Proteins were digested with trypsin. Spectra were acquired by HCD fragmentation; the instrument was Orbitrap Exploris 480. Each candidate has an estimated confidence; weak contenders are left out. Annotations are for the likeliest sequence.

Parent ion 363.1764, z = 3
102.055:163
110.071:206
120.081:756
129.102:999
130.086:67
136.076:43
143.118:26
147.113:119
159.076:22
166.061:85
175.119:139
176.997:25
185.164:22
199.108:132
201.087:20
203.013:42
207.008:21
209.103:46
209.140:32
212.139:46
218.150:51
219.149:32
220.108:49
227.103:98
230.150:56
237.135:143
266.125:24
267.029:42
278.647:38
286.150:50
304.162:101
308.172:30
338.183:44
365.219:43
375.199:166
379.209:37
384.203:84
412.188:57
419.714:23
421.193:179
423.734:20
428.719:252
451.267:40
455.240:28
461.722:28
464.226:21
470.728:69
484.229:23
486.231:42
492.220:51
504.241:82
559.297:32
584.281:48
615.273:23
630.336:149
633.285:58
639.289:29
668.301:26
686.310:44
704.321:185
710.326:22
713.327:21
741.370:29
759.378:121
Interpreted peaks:
- immonium E, 102.055
- immonium H, 110.071
- immonium F, 120.081
- y_1, 175.119
- int. AE, 201.087
- int. HA, 209.103
- int. VH-28, 209.140
- a_2, 219.149
- int. VH, 237.135
- y_2-18, 286.150
- y_2, 304.162
- int. VHA, 308.172
- y_3, 375.199
- b_3, 384.203
- y_7-18(2+), 412.188
- y_7(2+), 421.193
- b_4, 455.240
- y_8-18(2+), 461.722
- y_8(2+), 470.728
- y_4-18, 486.231
- y_4, 504.241
- b_5, 584.281
- y_5-18, 615.273
- y_5, 633.285
- y_6-18, 686.310
- y_6, 704.321
- b_6, 713.327
Best candidate: FVHAEEAER
Certainty: 0.99
Mass error: -1.9 ppm; Share of listed intensity explained: 49%; Backbone bonds with an ion: 8 of 8; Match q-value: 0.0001; Residues whose order the peaks leave open: none